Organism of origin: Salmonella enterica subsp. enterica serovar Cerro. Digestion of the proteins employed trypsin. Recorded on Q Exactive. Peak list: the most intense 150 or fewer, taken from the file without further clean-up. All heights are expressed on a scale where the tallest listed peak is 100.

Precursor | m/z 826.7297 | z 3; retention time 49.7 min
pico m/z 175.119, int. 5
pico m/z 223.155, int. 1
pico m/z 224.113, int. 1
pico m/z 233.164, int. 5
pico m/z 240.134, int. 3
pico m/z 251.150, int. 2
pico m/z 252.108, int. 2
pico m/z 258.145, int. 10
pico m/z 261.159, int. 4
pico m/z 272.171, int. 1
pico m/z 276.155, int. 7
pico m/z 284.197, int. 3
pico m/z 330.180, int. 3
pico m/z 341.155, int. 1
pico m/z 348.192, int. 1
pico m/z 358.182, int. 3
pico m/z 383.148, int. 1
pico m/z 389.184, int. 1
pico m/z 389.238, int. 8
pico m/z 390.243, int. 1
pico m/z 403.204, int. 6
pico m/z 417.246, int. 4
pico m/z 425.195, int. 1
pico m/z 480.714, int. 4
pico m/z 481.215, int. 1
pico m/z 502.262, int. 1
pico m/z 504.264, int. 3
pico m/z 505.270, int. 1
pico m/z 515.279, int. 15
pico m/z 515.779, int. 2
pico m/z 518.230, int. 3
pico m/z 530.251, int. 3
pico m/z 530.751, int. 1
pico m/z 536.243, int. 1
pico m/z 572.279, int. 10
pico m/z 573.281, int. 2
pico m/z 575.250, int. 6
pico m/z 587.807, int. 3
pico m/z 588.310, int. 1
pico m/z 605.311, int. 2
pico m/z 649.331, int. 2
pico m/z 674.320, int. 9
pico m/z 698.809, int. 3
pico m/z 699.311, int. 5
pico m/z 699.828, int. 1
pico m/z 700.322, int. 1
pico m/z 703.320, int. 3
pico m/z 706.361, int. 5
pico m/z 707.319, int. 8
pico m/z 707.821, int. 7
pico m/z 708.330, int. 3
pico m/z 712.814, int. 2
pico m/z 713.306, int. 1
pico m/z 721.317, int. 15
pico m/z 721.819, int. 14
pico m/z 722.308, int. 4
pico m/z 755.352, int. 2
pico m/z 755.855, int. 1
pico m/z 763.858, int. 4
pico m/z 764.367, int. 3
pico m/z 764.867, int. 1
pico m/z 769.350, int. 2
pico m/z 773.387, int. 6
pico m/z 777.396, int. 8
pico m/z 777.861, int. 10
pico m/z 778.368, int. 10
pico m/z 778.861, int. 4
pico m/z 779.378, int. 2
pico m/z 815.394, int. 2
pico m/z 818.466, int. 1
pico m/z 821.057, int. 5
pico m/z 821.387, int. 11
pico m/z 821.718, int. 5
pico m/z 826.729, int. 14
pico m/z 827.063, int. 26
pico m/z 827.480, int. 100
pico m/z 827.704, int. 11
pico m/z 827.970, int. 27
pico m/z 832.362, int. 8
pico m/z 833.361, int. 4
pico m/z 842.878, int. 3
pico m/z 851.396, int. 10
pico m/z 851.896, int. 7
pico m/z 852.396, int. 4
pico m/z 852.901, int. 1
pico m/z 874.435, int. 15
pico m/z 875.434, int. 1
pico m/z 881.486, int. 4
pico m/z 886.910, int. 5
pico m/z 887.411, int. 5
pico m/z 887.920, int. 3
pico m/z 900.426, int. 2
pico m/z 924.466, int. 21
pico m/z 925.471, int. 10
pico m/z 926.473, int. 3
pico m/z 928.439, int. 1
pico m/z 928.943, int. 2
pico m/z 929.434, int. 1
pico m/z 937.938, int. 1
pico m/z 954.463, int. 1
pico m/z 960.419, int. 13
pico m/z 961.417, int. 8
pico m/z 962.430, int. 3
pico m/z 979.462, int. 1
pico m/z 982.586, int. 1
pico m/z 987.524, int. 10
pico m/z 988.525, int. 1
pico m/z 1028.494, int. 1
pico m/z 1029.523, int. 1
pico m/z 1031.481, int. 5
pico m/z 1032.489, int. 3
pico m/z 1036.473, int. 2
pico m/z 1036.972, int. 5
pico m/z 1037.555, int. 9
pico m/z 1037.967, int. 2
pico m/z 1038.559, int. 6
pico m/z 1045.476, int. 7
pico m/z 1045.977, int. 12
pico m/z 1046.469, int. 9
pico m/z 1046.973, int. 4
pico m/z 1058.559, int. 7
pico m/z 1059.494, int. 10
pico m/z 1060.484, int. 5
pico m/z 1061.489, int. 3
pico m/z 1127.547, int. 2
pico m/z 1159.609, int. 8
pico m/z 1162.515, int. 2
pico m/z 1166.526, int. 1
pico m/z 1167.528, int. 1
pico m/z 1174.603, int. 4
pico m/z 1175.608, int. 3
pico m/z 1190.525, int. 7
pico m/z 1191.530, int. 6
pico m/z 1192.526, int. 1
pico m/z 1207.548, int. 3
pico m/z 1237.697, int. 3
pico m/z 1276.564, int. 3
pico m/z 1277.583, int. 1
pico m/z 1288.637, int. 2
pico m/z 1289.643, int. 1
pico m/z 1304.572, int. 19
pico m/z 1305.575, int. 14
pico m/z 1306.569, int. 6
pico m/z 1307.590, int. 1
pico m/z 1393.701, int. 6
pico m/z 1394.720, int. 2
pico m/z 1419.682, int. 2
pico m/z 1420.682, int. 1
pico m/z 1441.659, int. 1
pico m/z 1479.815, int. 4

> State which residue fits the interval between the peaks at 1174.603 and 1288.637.
The spacing of 114.034 matches asparagine (N), whose residue mass is 114.043.

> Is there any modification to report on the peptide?
No, none to report.

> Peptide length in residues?
Length: 21 residues.

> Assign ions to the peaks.
276.155 y2, 389.238 y3, 504.264 y4, 605.311 y5, 706.361 y6, 777.396 y7, 924.466 y8, 1037.555 y9, 1174.603 y10, 587.807 y10^2, 1288.637 y11, 1419.682 y12, 358.182 b3, 572.279 b5, 703.320 b6, 832.362 b7, 960.419 b8, 480.714 b8^2, 1059.494 b9, 530.251 b9^2, 1190.525 b10, 1304.572 b11, 721.317 b12^2, 777.861 b13^2, 851.396 b14^2, 886.910 b15^2, 1045.476 b18^2, 1166.526 b20^2, 258.145 y2-18, 815.394 y14-17^2, 341.155 b3-17, 712.814 b12-17^2, 769.350 b13-17^2, 842.878 b14-17^2, 928.439 b16-18^2, 1036.473 b18-18^2, 1036.972 b18-17^2, 821.057 precursor-17^3, 826.729 precursor^3, 223.155 HL-28 internal, 224.113 NH-28 internal, 251.150 HL internal, 252.108 NH internal, 383.148 MNH internal, 390.243 y3 isotope, 481.215 b8^2 isotope, 505.270 y4 isotope, 530.751 b9^2 isotope, 573.281 b5 isotope, 588.310 y10^2 isotope, 721.819 b12^2 isotope, 778.368 b13^2 isotope, 821.387 precursor-17^3 isotope, 821.718 precursor-17^3 2nd isotope, 827.063 precursor^3 isotope, 833.361 b7 isotope, 851.896 b14^2 isotope, 852.396 b14^2 2nd isotope, 852.901 b14^2 3rd isotope, 887.411 b15^2 isotope, 887.920 b15^2 2nd isotope, 925.471 y8 isotope, 926.473 y8 2nd isotope, 928.943 b16-18^2 isotope, 961.417 b8 isotope, 1038.559 y9 isotope, 1045.977 b18^2 isotope, 1175.608 y10 isotope, 1191.530 b10 isotope, 1192.526 b10 2nd isotope, 1289.643 y11 isotope, 1305.575 b11 isotope, 1306.569 b11 2nd isotope, 1420.682 y12 isotope

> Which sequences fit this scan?
#1 SNRVDMEQVMNHLFATTDLEK 0.99
Probable second peptide in the scan: IFSFTALTVVGDGNGR [z=2] - 175.119 y1, 261.159 b2, 348.192 b3, 403.204 y4, 518.230 y5, 575.250 y6, 674.320 y7, 773.387 y8, 874.435 y9, 987.524 y10, 1058.559 y11, 1159.609 y12, 1393.701 y14